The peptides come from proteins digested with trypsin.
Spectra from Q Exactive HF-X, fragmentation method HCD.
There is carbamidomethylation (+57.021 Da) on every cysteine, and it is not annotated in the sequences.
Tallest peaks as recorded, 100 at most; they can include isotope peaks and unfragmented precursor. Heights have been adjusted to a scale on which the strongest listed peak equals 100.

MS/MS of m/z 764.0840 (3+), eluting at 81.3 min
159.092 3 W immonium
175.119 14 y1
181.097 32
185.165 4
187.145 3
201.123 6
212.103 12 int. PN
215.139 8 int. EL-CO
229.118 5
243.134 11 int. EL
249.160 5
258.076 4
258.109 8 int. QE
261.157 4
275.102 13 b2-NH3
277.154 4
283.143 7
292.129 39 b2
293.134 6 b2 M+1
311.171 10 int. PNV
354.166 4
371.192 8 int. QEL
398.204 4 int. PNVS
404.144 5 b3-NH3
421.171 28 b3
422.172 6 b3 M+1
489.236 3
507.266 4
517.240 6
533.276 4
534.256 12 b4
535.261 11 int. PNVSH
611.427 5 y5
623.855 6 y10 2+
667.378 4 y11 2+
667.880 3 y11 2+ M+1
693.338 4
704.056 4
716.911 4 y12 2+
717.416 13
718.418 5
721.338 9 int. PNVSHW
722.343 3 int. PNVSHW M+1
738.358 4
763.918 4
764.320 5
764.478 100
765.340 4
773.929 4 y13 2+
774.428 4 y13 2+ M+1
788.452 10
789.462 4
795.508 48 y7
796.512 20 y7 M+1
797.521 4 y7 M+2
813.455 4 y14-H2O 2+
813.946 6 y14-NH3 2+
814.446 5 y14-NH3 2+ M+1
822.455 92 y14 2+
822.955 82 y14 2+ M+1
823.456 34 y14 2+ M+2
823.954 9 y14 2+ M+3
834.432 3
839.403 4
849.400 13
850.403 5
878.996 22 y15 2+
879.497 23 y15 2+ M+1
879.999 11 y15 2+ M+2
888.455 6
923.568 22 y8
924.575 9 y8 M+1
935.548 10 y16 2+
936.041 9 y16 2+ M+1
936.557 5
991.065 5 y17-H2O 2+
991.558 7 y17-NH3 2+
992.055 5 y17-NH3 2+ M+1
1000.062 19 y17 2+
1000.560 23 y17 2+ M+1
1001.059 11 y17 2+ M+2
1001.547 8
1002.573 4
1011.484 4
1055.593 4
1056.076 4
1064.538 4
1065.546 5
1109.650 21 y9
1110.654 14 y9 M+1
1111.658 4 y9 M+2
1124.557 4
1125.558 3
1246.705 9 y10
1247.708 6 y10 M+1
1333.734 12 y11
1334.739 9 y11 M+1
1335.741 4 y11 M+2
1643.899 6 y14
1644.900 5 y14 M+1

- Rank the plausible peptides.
  1. YQELLPNVSHWQPSPLLLR (very strong, 99%)
Probable co-eluting peptide: KYPSISYGDLYTLAGVTAIEK [z=3] - y7 717.42, y8 788.45, b9 1011.48, b10 1124.56